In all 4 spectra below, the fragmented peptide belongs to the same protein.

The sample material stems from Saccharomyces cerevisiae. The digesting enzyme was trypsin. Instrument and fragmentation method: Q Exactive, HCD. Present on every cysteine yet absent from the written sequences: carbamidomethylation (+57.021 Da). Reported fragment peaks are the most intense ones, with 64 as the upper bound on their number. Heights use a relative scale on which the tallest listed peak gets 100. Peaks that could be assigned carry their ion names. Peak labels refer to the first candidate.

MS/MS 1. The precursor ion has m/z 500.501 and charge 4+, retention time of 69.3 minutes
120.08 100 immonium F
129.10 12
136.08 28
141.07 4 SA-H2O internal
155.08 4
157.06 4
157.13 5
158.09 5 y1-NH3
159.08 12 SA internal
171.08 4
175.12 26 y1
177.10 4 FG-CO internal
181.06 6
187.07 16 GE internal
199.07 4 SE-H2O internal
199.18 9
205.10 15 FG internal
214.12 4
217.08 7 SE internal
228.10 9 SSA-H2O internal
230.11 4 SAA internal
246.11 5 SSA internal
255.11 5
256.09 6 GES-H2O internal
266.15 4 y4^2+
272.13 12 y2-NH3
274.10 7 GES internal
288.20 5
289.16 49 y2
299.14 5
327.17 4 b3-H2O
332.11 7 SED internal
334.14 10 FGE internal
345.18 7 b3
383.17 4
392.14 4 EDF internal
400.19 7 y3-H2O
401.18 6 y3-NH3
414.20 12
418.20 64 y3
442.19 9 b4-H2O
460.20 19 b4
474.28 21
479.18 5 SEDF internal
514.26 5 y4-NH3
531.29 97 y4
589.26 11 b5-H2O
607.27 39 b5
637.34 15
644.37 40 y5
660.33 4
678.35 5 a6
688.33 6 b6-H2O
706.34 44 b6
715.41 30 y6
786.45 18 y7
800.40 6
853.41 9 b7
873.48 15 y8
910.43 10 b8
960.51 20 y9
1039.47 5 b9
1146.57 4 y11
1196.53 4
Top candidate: KSEDFVFGESSAALLENR
ID confidence: confident, 99%

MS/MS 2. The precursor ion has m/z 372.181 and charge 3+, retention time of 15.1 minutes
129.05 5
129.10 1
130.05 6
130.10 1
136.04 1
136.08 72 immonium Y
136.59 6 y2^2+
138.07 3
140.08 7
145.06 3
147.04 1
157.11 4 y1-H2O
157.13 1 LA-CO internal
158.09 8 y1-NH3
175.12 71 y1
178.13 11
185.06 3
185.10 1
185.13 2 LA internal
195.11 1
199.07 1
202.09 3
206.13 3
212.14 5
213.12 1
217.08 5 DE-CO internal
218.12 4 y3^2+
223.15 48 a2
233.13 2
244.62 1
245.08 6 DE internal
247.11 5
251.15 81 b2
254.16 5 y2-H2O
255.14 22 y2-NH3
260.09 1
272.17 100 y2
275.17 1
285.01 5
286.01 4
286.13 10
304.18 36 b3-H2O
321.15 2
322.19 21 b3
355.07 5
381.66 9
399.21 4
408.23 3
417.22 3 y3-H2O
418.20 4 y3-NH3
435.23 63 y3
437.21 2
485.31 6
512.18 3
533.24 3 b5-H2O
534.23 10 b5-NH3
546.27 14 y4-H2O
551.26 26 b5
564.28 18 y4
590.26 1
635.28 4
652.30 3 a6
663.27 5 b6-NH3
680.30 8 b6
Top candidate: HLANDEYPR
ID confidence: confident, 99%

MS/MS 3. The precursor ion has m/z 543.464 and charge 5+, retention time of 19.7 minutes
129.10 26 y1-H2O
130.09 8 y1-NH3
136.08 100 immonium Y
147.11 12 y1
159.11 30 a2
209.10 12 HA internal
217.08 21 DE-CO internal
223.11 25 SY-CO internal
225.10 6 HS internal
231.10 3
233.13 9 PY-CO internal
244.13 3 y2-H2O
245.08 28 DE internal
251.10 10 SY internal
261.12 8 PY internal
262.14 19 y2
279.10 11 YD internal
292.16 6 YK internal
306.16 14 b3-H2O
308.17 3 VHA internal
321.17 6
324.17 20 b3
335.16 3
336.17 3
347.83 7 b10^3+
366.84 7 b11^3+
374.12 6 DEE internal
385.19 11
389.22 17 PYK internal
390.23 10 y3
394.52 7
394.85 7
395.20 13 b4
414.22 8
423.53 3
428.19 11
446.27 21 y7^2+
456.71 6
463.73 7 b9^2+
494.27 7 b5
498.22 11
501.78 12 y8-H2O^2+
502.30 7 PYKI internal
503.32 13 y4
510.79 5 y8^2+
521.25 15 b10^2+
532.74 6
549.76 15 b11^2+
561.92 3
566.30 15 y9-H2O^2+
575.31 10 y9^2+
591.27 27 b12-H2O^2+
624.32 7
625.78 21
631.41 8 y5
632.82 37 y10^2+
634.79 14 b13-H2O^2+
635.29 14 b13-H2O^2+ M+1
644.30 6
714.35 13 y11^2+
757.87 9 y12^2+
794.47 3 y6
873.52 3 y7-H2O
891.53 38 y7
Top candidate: SVHAVHSHADGTSYDEEPYKIKDK
ID confidence: confident, 99%

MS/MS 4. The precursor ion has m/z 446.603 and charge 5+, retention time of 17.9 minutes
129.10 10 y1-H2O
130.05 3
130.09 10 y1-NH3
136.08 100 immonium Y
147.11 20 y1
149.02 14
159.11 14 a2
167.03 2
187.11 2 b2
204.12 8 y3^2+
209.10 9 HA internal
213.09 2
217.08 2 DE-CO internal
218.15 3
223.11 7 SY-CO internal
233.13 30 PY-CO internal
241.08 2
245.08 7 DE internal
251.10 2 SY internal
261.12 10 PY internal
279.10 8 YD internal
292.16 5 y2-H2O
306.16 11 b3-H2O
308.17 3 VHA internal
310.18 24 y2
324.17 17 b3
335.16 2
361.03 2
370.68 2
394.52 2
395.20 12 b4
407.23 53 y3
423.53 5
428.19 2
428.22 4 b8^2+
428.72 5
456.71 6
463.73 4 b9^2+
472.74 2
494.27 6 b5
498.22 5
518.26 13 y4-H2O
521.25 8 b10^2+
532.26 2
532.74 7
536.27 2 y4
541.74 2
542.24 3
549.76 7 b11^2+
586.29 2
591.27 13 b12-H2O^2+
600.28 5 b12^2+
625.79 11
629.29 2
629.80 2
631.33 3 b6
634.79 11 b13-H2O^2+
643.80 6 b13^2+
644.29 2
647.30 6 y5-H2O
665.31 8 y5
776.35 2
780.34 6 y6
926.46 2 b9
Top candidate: SVHAVHSHADGTSYDEEPYK
ID confidence: confident, 99%

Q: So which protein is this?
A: Dolichyl-diphosphooligosaccharide--protein glycosyltransferase subunit WBP1 (WBP1, P33767).

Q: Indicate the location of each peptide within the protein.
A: KSEDFVFGESSAALLENR (168-185), SVHAVHSHADGTSYDEEPYK (266-285), SVHAVHSHADGTSYDEEPYKIKDK (266-289), HLANDEYPR (377-385).

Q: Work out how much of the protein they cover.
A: 51 of 430 residues; coverage 12%.